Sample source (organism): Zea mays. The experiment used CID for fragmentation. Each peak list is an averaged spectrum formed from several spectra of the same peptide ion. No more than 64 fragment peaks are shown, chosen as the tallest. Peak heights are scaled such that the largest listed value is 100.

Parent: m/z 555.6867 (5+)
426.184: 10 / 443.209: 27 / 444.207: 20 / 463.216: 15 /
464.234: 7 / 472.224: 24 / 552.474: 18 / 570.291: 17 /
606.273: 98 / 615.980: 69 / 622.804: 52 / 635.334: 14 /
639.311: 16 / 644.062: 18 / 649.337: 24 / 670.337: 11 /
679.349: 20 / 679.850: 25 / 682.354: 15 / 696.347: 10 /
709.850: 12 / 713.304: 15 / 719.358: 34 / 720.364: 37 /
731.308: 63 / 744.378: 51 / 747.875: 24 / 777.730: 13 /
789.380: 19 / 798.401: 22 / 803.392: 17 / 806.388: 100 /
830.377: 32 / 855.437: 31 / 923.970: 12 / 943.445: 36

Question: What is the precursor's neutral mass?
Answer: Neutral mass: 2773.397 Da; formula: (m/z − 1.00728) × 5.

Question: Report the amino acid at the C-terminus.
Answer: Arginine (R).

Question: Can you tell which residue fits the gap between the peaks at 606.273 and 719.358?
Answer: Gap of 113.085 observed, consistent with residue mass 113.084 for leucine or isoleucine (L/I).

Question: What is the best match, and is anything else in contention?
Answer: GKEETADVVHLTHLTSLHSIYHMR 0.99

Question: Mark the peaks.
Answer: y3+ (443.209) | y4+ (606.273) | y5+ (719.358) | y6+ (806.388) | y7+ (943.445) | y7++ (472.224) | y10++ (622.804) | y11++ (679.349) | y12++ (747.875) | y13++ (798.401) | y14+++ (570.291) | y15+++ (615.980) | y18+++ (720.364) | y20+++ (777.730) | b4+ (444.207) | b7+ (731.308) | b8+ (830.377) | y7-H2O++ (463.216) | y11-H2O++ (670.337) | b4-H2O+ (426.184) | b7-H2O+ (713.304) | y11++ isotope (679.850)